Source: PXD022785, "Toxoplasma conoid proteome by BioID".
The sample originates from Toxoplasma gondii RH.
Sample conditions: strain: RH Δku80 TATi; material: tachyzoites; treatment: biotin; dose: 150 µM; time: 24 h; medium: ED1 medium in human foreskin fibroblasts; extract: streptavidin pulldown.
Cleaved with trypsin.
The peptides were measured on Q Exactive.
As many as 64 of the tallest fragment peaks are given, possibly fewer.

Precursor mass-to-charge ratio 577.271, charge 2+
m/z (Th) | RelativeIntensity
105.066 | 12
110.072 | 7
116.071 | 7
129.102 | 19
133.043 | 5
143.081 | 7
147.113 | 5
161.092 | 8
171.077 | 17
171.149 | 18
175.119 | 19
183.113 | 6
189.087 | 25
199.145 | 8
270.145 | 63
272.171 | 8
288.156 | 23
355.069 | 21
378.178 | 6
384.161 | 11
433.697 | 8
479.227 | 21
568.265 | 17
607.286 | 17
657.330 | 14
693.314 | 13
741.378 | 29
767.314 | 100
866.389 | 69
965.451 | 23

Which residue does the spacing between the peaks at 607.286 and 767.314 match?
The gap amounts to 160.028; the matching residue is cysteine (C) with carbamidomethylation at residue mass 160.031.

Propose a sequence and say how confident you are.
STVVC[+57.0215]QTC[+57.0215]AK (confident)

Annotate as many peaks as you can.
129.102 is y1-H2O, 133.043 is immonium C(cam), 147.113 is y1, 161.092 is a2, 171.077 is b2-H2O, 171.149 is internal VV-CO, 189.087 is b2, 199.145 is internal VV, 270.145 is b3-H2O, 288.156 is b3, 378.178 is y3, 384.161 is y6(2+), 433.697 is y7(2+), 479.227 is y4, 568.265 is parent-H2O(2+), 607.286 is y5, 767.314 is y6, 866.389 is y7, 965.451 is y8

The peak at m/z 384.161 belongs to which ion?
The peak at m/z 384.161 belongs to y6(2+), i.e. the last 6 residues (CQTCAK), charge 2+.

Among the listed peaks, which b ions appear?
b2 and b3.